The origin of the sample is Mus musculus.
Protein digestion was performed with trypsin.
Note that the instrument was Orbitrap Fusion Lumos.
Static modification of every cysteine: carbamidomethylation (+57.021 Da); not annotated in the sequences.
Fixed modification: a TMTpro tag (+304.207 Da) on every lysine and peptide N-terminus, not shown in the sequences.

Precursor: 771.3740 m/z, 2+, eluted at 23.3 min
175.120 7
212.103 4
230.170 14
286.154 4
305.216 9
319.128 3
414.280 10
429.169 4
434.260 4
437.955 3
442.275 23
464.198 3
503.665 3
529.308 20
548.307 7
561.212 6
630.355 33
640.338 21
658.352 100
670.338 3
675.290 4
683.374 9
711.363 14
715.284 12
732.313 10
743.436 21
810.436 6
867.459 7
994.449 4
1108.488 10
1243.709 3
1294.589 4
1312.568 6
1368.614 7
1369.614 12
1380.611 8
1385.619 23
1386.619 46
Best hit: ENYVGPNCER (0.99)
Mods: only the fixed ones | Molecular formula: C58[13C]7H101N17[15N]2O22S | Theoretical neutral mass: 1540.7265 Da | Precursor error: +4.5 ppm | Explained intensity: 24% | Bonds covered: 7 of 9 | Protein match: Laminin subunit alpha-4 (Lama4, P97927) | Protein positions: 159-168 | Protein's organism: Mus musculus | Order not fixed by the main ion series: P6-N7, C8-E9
Fragment assignments: y1 = 175.12, y3 = 464.20, y5 = 675.29, y6 = 732.31, y8 = 994.45, y9 = 1108.49, b1 = 434.26, b2 = 548.31, b3 = 711.36, b4 = 810.44, b5 = 867.46, y2-H2O = 286.15, y4-NH3 = 561.21, y6-NH3 = 715.28, a3 = 683.37, cleaved tag = 305.22